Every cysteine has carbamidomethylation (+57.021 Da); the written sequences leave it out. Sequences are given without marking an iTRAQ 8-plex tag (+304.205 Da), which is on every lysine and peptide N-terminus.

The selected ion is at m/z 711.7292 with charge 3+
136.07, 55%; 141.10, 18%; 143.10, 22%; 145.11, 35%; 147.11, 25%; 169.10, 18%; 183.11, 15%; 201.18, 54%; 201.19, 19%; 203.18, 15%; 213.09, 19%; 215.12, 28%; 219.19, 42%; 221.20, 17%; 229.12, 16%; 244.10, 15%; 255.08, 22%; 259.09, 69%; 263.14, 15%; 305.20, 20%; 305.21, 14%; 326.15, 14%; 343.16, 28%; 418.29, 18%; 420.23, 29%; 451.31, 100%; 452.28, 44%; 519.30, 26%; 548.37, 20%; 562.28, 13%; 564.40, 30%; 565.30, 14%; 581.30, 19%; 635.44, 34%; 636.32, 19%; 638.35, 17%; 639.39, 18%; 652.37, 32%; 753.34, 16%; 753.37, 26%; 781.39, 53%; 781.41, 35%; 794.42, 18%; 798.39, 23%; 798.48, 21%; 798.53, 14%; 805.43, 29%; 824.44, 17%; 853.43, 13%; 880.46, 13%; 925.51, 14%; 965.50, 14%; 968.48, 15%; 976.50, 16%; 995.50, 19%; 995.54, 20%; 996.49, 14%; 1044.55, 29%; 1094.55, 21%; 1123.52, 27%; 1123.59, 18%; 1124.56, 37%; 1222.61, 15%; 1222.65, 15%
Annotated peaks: 451.31 y1 +K, 564.40 y2 +L, 635.44 y3 +A, 798.48 y4 +Y, 452.28 b1 +F, 652.37 b3 +EA, 781.41 b4 +E, 880.46 b5 +V, 995.50 b6 +D, 1222.61 b8 +QV, 343.16 int(VDQ), 136.07 Y immonium
First choice: FEAEVDQVLYALK, 99%
Calculated monoisotopic mass: 2132.1979 Da
Precursor error: -15.0 ppm
Bonds covered: 10 of 12
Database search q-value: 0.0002
Neutral mass: 2132.166 Da
Residues the ladder does not order: E2-A3, Q7-V8

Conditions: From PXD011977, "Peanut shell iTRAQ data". Taxon: Arachis hypogaea. Experimental condition: run type: fraction series; material: shell; extract: high-pH reversed-phase peptide fraction; itraq channels: mixed treatment conditions. Enzyme: trypsin. Instrument of acquisition: TripleTOF 5600.